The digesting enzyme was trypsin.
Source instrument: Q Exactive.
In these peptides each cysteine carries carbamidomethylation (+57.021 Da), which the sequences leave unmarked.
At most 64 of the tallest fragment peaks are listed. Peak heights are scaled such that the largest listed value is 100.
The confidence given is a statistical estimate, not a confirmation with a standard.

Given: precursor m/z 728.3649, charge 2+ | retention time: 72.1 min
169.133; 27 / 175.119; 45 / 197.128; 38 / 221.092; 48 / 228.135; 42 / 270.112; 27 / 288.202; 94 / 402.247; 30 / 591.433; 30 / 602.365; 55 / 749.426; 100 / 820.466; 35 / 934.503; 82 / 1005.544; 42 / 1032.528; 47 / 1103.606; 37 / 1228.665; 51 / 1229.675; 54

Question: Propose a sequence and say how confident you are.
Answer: YGETANAFTVINR (99%)

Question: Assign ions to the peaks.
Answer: y1 175.119; y3 402.247; y5 602.365; y6 749.426; y7 820.466; y8 934.503; y9 1005.544; b2 221.092; internal IN 228.135

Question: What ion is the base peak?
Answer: That peak, m/z 749.426, is y6: the last 6 residues (FTVINR), charge 1+.

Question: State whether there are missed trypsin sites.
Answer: No site was missed.

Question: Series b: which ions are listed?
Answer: b2.

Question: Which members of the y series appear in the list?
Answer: y1, y3, y5, y6, y7, y8 and y9.